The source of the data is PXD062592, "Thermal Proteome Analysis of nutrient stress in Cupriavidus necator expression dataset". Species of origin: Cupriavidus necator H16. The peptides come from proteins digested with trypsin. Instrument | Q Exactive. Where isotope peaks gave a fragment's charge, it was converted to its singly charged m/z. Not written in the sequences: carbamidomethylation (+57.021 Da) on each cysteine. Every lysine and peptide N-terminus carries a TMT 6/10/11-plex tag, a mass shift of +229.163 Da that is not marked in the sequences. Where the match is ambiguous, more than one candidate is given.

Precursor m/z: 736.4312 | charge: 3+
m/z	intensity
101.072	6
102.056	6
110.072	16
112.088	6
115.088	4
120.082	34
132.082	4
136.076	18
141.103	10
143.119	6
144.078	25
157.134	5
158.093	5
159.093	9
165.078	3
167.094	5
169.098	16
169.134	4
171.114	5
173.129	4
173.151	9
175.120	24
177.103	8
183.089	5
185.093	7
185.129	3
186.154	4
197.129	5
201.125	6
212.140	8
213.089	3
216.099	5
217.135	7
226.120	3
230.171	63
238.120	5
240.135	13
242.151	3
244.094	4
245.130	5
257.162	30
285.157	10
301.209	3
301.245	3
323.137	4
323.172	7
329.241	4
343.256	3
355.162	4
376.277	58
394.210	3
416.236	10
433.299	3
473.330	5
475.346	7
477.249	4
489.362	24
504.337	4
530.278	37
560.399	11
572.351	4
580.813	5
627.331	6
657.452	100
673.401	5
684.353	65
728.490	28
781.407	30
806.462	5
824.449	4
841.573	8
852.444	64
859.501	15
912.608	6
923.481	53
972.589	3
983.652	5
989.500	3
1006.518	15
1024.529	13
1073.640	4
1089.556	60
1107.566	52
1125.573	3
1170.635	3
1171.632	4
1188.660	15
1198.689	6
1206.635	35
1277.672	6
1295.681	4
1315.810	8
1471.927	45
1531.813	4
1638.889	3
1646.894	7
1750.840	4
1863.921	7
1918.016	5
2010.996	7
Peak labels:
y1 376.277
y2 489.362
y3 560.399
y4 657.452
y5 728.490
y6 841.573
y7 912.608
y8 983.652
b1 301.209
b2 416.236
b3 530.278
b4 627.331
b5 684.353
b6 781.407
b7 852.444
b8 923.481
b9 1024.529
b10 1125.573
b12 1295.681
b9-18 1006.518
b10-18 1107.566
b11-18 1206.635
b12-18 1277.672
a7 824.449
internal PA-28 141.103
internal VA-28 143.119
internal AI-28 157.134
internal PA 169.098
internal VA 171.114
internal TV-28 173.129
internal AI 185.129
internal TV 201.125
internal GPA 226.120
internal PAA 240.135
internal VAA 242.151
internal PGPA 323.172
internal PGPAA 394.210
cleaved tag 230.171
Putative peptide: ADNPGPAATTVAAIAPALK [0.99]
Monoisotopic mass: 2206.2727 Da | Mass error: -0.4 ppm | Cleavages seen: 18 of 18 | Source protein: Acetylglutamate kinase (argB, Q0KF61) | Position in protein: 3-21 | Observed mass: 2206.272 Da | Residues whose order the peaks leave open: none